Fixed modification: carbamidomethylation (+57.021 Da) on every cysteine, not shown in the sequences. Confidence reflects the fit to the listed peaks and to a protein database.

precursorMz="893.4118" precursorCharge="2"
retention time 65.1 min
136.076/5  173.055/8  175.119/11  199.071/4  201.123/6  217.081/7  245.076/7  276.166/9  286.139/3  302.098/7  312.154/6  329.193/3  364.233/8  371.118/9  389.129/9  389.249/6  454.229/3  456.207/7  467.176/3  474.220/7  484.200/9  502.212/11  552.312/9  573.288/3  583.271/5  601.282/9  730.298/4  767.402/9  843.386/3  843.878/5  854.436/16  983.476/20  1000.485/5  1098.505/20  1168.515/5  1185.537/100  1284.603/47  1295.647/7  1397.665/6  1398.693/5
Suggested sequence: GDESLVSDESSQYLTR
How sure: near certain, 99%
Could also be: none
Mods: none
Formula: C73H116N20O32
Calculated monoisotopic mass: 1784.8065 Da
Matched intensity: 84%
Bonds covered: 13 of 15
Taxon: Homo sapiens
Order not shown by the fragments: G1-D2, S11-Q12
Matched peaks:
ion	m/z
y1	175.119
y2	276.166
y3	389.249
y4	552.312
y6	767.402
y7	854.436
y8	983.476
y9	1098.505
y10	1185.537
y11	1284.603
b2	173.055
b3	302.098
b4	389.129
b5	502.212
b6	601.282
y10-NH3	1168.515
b4-H2O	371.118
b5-H2O	484.200
b6-H2O	583.271
a5	474.220
a6	573.288
internal ES-H2O	199.071
internal SL	201.123
internal ES	217.081
internal DE	245.076
immonium Y	136.076

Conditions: Organism(s): Homo sapiens. Sample conditions: strain: K562; treatment: none (nuclear proteome); extract: nuclear extract, FASP digest; method: label-free, SAX fractionation; fraction: SAX pH 3. The method of fragmentation was HCD.